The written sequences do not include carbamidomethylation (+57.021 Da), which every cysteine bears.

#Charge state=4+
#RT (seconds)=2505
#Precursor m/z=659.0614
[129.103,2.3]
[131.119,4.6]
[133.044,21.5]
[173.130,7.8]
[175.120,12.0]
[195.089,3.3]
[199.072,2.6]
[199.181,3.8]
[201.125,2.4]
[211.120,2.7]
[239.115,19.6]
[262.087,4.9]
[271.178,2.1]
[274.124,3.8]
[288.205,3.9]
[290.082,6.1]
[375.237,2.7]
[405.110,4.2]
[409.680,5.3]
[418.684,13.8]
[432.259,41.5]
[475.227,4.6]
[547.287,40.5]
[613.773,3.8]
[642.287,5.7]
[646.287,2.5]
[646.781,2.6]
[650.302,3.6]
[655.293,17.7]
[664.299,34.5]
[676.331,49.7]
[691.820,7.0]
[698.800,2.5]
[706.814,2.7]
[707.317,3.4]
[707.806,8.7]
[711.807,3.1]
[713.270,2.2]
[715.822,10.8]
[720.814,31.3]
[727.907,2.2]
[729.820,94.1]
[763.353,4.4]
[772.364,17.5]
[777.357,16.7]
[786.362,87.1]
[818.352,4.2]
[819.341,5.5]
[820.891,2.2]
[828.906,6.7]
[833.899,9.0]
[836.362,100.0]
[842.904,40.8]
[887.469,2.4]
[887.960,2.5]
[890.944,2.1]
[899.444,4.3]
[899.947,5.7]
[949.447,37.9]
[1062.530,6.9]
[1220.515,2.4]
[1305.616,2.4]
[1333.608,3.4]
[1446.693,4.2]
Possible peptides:
1) HTACNEQQRTTMILLCEDGSLR (prob. 0.99)
Mods: only the fixed ones
Monoisotopic mass: 2632.2156 Da
Precursor mass error: +0.3 ppm
Explained intensity: 86%
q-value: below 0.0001
Residues the ladder does not order: H1-T2, A3-E6, Q7-T10
Labelled peaks: 836.362 y7, 729.820 b12²⁺, 786.362 b13²⁺, 676.331 y6, 432.259 y4, 842.904 b14²⁺, 547.287 y5, 949.447 y8, 664.299 b11²⁺, 720.814 b12-H2O²⁺, 133.044 immonium C(cam), 239.115 b2, 655.293 b11-H2O²⁺, 777.357 b13-H2O²⁺, 418.684 y7²⁺, 175.120 y1, 833.899 b14-H2O²⁺, 173.130 int(SL-CO), 1062.530 y9, 290.082 int(CE), 899.947 b15²⁺ iso1, 819.341 y7-NH3, 409.680 y7-H2O²⁺, 262.087 int(CE-CO), 475.227 y8²⁺, 899.444 b15²⁺, 405.110 int(CED), 818.352 y7-H2O, 288.205 y2, 274.124 int(LC), 613.773 b10²⁺, 375.237 y3, 211.120 a2, 887.960 y15-H2O²⁺, 201.125 int(SL), 713.270 b6, 271.178 y2-NH3

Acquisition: Digestion: trypsin. Spectra from Orbitrap Exploris 480, fragmentation method HCD.